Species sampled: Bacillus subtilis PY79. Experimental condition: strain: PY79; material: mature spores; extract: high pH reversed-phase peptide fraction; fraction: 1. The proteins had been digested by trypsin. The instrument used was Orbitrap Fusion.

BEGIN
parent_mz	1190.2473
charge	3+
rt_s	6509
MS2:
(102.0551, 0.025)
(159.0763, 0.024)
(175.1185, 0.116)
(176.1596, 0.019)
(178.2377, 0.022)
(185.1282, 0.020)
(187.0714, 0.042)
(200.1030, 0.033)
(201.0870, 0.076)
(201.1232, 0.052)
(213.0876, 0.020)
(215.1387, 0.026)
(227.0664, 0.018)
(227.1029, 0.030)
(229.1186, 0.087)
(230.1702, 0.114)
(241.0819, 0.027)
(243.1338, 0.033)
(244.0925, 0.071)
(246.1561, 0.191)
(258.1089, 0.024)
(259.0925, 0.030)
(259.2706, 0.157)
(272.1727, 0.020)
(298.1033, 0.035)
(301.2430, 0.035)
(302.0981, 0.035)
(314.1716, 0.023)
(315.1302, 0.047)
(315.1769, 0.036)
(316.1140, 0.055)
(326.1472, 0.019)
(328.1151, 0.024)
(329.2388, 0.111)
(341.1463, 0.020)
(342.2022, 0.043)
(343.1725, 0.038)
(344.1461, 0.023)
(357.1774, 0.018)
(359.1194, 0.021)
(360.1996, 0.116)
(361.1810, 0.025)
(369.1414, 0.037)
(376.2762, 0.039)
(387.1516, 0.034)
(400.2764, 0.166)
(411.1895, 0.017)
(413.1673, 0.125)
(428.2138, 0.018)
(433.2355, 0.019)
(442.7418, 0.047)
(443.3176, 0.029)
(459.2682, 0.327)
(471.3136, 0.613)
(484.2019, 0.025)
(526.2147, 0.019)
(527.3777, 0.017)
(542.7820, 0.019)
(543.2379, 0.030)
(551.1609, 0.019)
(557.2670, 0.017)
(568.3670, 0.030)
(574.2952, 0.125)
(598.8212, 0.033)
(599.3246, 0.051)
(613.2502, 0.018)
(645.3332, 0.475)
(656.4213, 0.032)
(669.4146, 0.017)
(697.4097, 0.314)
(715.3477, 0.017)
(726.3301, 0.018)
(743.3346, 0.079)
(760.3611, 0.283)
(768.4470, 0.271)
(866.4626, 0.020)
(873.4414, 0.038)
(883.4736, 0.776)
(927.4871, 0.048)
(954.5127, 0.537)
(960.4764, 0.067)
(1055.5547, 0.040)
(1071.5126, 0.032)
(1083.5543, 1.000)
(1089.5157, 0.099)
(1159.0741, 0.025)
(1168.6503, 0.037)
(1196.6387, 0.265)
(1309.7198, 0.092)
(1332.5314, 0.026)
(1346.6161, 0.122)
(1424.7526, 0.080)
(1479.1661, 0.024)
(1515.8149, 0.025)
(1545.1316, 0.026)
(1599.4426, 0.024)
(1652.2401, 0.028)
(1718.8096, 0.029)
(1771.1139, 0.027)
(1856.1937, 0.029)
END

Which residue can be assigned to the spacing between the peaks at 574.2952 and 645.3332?
The gap amounts to 71.0380; the matching residue is alanine (A) at residue mass 71.0371.

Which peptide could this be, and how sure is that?
(tmt)-VAAPEADAELIDLDQAIEEGAEESLN(deam)ADVNAR, 0.99

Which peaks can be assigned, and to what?
ion	m/z
y1	175.1185
y2	246.1561
y3	360.1996
y4	459.2682
y5	574.2952
y6	645.3332
y7	760.3611
y8	873.4414
y9	960.4764
y10	1089.5157
y13	1346.6161
b1	329.2388
b2	400.2764
b3	471.3136
b4	568.3670
b5	697.4097
b6	768.4470
b7	883.4736
b8	954.5127
b9	1083.5543
b10	1196.6387
b11	1309.7198
b12	1424.7526
y3-NH3	343.1725
y5-NH3	557.2670
y7-NH3	743.3346
y10-H2O	1071.5126
a1	301.2430
a3	443.3176
a5	669.4146
a9	1055.5547
a10	1168.6503
internal AD-CO	159.0763
internal AI	185.1282
internal AD	187.0714
internal QA	200.1030
internal EA	201.0870
internal SL	201.1232
internal EL-CO	215.1387
internal PE	227.1029
internal ID	229.1186
internal EE-H2O	241.0819
internal EL	243.1338
internal DQ	244.0925
internal ADA	258.1089
internal EE	259.0925
internal EAD-H2O	298.1033
internal N(deam)AD	302.0981
internal AEL	314.1716
internal DQA	315.1302
internal EAD	316.1140
internal LID	342.2022
internal DLD	344.1461
internal LDQ	357.1774
internal EADA	387.1516
internal PEAD	413.1673
internal LDQA	428.2138
internal PEADA	484.2019
internal PEADAE	613.2502
imm(E)	102.0551
tag ion	230.1702

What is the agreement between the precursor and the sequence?
The expected m/z is 1190.2495, making the error -1.9 ppm.